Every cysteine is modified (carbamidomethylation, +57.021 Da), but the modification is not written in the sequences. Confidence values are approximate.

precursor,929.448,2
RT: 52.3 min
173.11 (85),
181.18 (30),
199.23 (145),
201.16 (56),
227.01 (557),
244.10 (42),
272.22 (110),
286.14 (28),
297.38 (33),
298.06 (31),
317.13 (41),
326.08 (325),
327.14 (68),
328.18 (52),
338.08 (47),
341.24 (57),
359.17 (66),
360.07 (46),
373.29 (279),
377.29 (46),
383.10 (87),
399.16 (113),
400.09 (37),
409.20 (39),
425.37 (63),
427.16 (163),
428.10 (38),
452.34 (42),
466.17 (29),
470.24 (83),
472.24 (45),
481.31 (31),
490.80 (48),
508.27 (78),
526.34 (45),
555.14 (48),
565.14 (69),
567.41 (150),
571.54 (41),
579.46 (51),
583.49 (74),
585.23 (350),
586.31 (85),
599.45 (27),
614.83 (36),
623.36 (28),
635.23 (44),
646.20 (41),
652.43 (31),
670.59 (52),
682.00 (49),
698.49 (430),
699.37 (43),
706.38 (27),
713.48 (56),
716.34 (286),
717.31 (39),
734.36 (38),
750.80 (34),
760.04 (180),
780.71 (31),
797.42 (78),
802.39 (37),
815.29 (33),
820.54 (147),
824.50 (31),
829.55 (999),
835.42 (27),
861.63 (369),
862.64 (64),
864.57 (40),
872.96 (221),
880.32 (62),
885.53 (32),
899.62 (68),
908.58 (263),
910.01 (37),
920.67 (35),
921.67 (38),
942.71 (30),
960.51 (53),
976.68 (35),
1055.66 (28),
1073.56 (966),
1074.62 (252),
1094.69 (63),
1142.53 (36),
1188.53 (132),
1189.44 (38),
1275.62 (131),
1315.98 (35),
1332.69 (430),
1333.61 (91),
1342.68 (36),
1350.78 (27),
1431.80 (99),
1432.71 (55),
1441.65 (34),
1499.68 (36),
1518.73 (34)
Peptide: VTPEVGSDPDYPEVTPR (confidence 0.99)
Modified residues: none; Molecular formula: C81H124N20O30; Matched intensity: 54%; Cleavages seen: 12 of 16; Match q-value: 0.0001; Protein match: Isoleucine--tRNA ligase (ileS, A0AAX3WNY5); Location: 959-975; Organism: Methylorubrum extorquens; Neutral mass: 1856.881 Da
Interpreted peaks: a2 at 173.11, b2 at 201.16, y2 at 272.22, y3 at 373.29, a4 at 399.16, b4-18 at 409.20, b4 at 427.16, b4 isotope at 428.10, y4 at 472.24, b5-18 at 508.27, b5 at 526.34, b7-18 at 652.43, y6 at 698.49, y6 isotope at 699.37, y13^2+ at 716.34, y15-18^2+ at 820.54, y15^2+ at 829.55, y7 at 861.63, y7 isotope at 862.64, y8 at 976.68, y9-18 at 1055.66, y9 at 1073.56, y9 isotope at 1074.62, b11-18 at 1142.53, y10 at 1188.53, y10 isotope at 1189.44, y11 at 1275.62, y12 at 1332.69, y12 isotope at 1333.61, y13 at 1431.80, y13 isotope at 1432.71

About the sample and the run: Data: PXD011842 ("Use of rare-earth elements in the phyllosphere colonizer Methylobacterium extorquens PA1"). Species: Methylorubrum extorquens PA1. Recorded for this sample: strain: PA1; material: bacterial cells. Protease used: trypsin. Instrument and fragmentation method: Orbitrap Fusion, HCD. MS2 resolution: low (0.5 m/z tolerance).